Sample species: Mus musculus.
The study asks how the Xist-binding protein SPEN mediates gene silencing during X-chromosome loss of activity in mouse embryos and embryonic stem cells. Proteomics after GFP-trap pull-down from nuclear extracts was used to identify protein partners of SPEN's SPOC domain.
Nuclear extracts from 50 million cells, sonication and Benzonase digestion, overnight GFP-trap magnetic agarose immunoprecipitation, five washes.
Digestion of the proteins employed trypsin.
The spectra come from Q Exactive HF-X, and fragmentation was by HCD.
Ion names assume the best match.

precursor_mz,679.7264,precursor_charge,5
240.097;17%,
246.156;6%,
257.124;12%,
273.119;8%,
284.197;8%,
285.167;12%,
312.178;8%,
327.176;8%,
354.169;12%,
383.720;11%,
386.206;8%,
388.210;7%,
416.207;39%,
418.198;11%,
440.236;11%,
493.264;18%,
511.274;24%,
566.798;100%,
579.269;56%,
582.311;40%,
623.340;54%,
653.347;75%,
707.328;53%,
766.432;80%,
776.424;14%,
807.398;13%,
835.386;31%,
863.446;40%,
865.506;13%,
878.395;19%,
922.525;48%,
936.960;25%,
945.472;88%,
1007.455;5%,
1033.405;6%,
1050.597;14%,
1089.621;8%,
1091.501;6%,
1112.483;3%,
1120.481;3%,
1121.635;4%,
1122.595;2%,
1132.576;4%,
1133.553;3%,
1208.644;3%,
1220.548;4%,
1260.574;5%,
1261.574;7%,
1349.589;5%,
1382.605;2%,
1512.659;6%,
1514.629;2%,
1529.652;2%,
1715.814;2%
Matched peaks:
| m/z | ion |
|---|---|
| 766.432 | y7 |
| 653.347 | y6 |
| 579.269 | b4 |
| 707.328 | b5 |
| 922.525 | y9 |
| 582.311 | y5 |
| 416.207 | b3 |
| 835.386 | b6 |
| 511.274 | y4 |
| 878.395 | b13++ |
| 493.264 | y4-H2O |
| 807.398 | a6 |
| 865.506 | y8 |
| 285.167 | b2 |
| 354.169 | b5++ |
| 257.124 | int QQ |
| 418.198 | b6++ |
| 440.236 | y3 |
| 383.720 | y7++ |
| 327.176 | y6++ |
| 312.178 | y2 |
| 284.197 | int VIA |
| 388.210 | a3 |
| 1512.659 | b11 |
| 1091.501 | b8 |
| 1349.589 | b10 |
| 1220.548 | b9 |
| 1208.644 | y12 |
Shortlist:
#1 RQMYQQQQEEYKDWASSSAQGVIAAAQHR [99%]
Modified residues: none; Chemical formula: C144H220N46O48S; Error: +1.4 ppm; Bond coverage: 19 of 28; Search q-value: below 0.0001; Observed mass: 3393.596 Da